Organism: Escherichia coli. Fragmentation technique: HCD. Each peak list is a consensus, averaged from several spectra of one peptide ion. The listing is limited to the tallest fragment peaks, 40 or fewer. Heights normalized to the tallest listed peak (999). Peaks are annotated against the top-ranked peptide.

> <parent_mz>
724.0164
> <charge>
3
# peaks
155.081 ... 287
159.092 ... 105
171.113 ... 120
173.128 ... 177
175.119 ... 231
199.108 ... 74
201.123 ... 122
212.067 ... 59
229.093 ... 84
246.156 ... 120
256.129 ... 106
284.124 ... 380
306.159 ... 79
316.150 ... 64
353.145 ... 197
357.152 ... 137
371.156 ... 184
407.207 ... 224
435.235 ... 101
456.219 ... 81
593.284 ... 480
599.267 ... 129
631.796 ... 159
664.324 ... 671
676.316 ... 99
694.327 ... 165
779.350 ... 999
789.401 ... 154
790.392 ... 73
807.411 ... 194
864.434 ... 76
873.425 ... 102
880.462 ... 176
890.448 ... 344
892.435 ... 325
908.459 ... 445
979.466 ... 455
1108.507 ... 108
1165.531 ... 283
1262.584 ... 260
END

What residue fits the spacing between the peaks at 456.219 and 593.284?
The spacing comes out at 137.065. That corresponds to histidine (H), residue mass 137.059.

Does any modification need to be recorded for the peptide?
No modifications to list.

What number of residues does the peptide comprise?
19 residues in total.

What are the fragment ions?
y1 = 175.119 | y2 = 306.159 | y3 = 407.207 | y5 = 664.324 | y6 = 779.350 | y7 = 892.435 | y8 = 979.466 | y9 = 1108.507 | y10 = 1165.531 | y11 = 1262.584 | y11^2+ = 631.796 | b2 = 229.093 | b3 = 357.152 | b4 = 456.219 | b5 = 593.284 | b6 = 694.327 | b7 = 807.411 | b8 = 908.459 | b2-NH3 = 212.067 | b6-H2O = 676.316 | b8-H2O = 890.448 | a8 = 880.462 | PG internal = 155.081 | TP-CO internal = 171.113 | SL-CO internal = 173.128 | TP internal = 199.108 | SL internal = 201.123 | TPG internal = 256.129 | PGE internal = 284.124 | SLD internal = 316.150 | PGES internal = 371.156 | PGESLD internal = 599.267 | immonium W = 159.092

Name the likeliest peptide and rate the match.
NNQVHTLTPGESLDAWTMR (prob. 99%)

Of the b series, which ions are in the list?
b2, b3, b4, b5, b6, b7 and b8.